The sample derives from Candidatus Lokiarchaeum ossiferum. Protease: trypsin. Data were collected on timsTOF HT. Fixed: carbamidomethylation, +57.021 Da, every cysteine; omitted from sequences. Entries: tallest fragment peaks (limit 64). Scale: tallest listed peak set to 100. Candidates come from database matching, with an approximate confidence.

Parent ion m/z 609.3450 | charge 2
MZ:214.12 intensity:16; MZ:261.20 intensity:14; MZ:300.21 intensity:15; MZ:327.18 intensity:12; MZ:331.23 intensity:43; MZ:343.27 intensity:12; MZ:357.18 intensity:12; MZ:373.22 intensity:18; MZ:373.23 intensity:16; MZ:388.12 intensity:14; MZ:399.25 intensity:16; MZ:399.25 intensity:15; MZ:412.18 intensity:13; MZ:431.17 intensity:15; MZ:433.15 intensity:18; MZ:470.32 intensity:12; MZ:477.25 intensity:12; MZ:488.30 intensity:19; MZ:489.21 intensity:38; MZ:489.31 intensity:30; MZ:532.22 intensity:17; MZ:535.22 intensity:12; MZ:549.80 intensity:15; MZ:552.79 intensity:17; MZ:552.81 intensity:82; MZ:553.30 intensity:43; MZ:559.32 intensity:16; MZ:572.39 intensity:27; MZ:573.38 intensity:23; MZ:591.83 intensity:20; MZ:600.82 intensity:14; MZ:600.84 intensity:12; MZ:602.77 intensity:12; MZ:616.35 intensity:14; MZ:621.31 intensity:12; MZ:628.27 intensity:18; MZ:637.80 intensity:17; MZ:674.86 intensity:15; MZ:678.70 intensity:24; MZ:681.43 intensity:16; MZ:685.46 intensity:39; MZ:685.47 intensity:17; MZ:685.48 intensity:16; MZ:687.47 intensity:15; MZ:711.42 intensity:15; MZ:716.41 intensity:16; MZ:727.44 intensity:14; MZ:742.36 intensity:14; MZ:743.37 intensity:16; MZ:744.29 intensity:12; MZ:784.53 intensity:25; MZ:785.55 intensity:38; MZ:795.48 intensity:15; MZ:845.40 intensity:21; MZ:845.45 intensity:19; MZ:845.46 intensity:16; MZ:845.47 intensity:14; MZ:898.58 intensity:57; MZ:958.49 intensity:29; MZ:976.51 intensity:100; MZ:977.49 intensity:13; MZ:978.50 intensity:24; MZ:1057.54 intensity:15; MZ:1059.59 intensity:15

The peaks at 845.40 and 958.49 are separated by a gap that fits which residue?
Peak-to-peak difference 113.09; matches leucine or isoleucine (L/I), residue mass 113.08.

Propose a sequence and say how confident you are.
IKMEDLDIIK
Estimated probability: 99%
Competing matches: none in contention

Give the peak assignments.
ion	m/z
b6-NH3++	357.18
y4	488.30
y9++	552.81
prec-NH3++	600.82
y6	716.41
b7	845.40
y7	845.46
b8	958.49
y8	976.51

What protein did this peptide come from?
NAD(P)H-quinone oxidoreductase subunit I, chloroplastic (NEF87_000190, A0ABY6HK54), residues 103 to 112.

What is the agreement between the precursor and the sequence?
The calculated m/z comes out at 609.3441, for an error of +1.4 ppm.

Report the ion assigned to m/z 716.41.
Ion y6 is the peak at m/z 716.41: the last 6 residues (DLDIIK), charge 1+.

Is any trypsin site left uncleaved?
1, C-terminal to K2.